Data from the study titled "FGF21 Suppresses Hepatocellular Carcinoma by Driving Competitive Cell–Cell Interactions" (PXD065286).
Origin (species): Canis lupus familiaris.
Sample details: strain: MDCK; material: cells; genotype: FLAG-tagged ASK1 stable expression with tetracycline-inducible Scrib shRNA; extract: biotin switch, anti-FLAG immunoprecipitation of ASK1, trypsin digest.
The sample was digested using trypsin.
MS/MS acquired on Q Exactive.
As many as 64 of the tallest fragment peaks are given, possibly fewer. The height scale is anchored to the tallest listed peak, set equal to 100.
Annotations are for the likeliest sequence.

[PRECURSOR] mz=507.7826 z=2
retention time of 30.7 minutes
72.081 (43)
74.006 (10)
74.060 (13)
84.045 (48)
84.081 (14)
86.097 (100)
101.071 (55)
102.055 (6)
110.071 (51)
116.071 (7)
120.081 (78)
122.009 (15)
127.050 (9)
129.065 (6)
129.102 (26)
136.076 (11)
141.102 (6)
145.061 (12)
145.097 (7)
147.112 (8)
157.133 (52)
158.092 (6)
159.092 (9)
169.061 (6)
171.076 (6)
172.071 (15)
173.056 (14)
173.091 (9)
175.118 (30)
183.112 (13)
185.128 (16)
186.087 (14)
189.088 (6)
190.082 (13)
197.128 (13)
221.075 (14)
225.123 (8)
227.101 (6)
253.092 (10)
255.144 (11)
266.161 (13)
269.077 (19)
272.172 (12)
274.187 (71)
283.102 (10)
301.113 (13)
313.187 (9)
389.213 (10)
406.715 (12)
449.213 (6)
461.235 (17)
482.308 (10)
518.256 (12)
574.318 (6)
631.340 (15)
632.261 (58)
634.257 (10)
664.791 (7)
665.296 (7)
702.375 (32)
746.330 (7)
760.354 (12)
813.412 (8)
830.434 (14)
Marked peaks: {"175.118": "y1", "274.187": "y2", "389.213": "y3", "518.256": "y4", "631.340": "y5", "702.375": "y6", "830.434": "y7", "185.128": "b2", "313.187": "b3", "158.092": "y1-NH3", "813.412": "y7-NH3", "406.715": "y7-H2O 2+", "157.133": "a2", "72.081": "immonium V", "84.045": "immonium E-H2O", "86.097": "immonium L/I", "101.071": "immonium Q", "102.055": "immonium E"}
Best candidate: ALQALEDVR
Estimated confidence: high
PTMs: none | Error: +0.1 ppm | Organism: Canis lupus | Neutral mass: 1013.551 Da | Residues whose order the peaks leave open: A1-L2